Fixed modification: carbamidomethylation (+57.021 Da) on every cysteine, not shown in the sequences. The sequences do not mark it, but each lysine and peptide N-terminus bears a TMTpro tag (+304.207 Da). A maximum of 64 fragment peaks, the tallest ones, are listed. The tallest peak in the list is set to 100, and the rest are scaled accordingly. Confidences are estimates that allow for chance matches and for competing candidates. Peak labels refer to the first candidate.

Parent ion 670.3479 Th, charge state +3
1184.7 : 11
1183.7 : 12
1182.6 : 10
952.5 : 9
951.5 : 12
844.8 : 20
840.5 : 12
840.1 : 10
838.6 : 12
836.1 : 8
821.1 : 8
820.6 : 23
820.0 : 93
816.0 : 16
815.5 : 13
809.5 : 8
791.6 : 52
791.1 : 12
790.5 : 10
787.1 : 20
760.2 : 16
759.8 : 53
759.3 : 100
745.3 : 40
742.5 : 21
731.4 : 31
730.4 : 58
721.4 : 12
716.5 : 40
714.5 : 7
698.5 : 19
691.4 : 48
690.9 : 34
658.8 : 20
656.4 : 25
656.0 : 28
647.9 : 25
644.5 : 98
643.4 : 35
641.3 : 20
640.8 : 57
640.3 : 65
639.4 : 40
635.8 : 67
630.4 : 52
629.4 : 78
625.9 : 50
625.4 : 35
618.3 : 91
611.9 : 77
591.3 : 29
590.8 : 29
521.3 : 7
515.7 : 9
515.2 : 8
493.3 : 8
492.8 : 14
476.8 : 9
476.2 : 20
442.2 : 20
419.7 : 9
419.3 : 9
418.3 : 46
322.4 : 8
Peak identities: 493.3 b2 | 515.2 y5-NH3 | 590.8 b9²⁺ | 629.4 y6 | 640.3 b10²⁺ | 690.9 b11²⁺ | 730.4 y7 | 731.4 y7 M+1 | 816.0 b14-H2O²⁺ | 838.6 b5 | 951.5 b6 | 952.5 b6 M+1
Leading candidate: TSTMLIGDGVTPGNEGR
Certainty: 0.90
Modified residues: only the fixed ones | Calculated mass: 2008.0220 Da | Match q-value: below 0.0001 | From protein: Alanine--tRNA ligase (alaS, A0A291Q3J4) | Protein positions: 287-303 | Taxon: Streptomyces formicae | Neutral mass: 2008.022 Da

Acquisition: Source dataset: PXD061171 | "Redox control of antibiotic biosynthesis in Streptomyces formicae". This sample is of Streptomyces formicae origin. Experimental condition: material: whole-cell biomass; medium: SFM agar; time: 5 days growth. The protease here was trypsin. The peptide ions were fragmented by CID; the mass spectrometer was Orbitrap Eclipse. Fragment masses are of low resolution, good to about 0.5 m/z.